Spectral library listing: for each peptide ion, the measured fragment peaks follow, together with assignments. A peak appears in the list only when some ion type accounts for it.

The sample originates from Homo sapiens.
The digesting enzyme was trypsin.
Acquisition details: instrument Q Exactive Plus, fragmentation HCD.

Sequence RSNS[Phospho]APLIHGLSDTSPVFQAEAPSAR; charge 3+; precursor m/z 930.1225
110.072;100% (Imm-H)
1172.605;60% (y11+)
508.275;44% (b10-H3PO4++)
821.462;44% (b8-H3PO4+)
501.277;38% (y5+)
498.241;37% (b5-H3PO4+)
976.484;35% (y9+)
557.262;34% (b10++)
427.204;31% (b4-H3PO4+)
919.438;30% (b8+)
430.241;30% (y4+)
701.356;26% (y7+)
665.846;25% (b13-H3PO4++)
175.119;22% (y1+)
1259.639;21% (y12+)
169.133;21% (int PV-CO)
829.414;21% (y8+)
479.764;20% (b9-H3PO4++)
708.375;19% (b7-H3PO4+)
528.753;19% (b9++)
195.088;19% (int HG)
630.322;18% (y6+)
1360.688;17% (y13+)
1562.739;16% (y15+)
806.353;15% (b7+)
197.128;14% (int PV)
891.445;14% (a8+)
1732.856;12% (y17+)
935.457;12% (y18++)
102.055;11% (Imm-E)
564.819;11% (b11-H3PO4++)
714.837;11% (b13++)
308.172;10% (int IHG)
120.081;10% (Imm-F)
958.518;9% (b9-H3PO4+)
1475.709;9% (y14+)
1075.547;9% (y10+)
759.887;9% (b15-H3PO4++)
201.123;8% (int LS)
608.337;8% (b12-H3PO4++)
413.217;7% (y4-NH3+)
799.869;7% (b15-H2O++)
112.087;7% (Imm-R-NH3)
586.807;7% (y11++)
857.944;6% (b17-H3PO4++)
358.181;6% (b3+)
778.358;6% (a7+)
Probability: 0.90
Could also be: RS[Phospho]NSAPLIHGLSDTSPVFQAEAPSAR, 0.10

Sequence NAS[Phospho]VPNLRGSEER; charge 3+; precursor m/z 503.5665
529.273;100% (y9++)
613.317;43% (y11-H3PO4++)
175.119;42% (y1+)
304.161;40% (y2+)
158.092;35% (a2+)
578.808;20% (y10++)
255.109;19% (b3-H3PO4+)
648.834;18% (y12-H3PO4++)
520.758;15% (y9-NH3++)
186.088;10% (b2+)
212.103;8% (int PN)
577.258;7% (y5+)
169.061;7% (b2-NH3+)
112.087;7% (Imm-R-NH3)
480.746;6% (y8++)
829.415;5% (y7-NH3+)
102.055;5% (Imm-E)
Probability: 0.99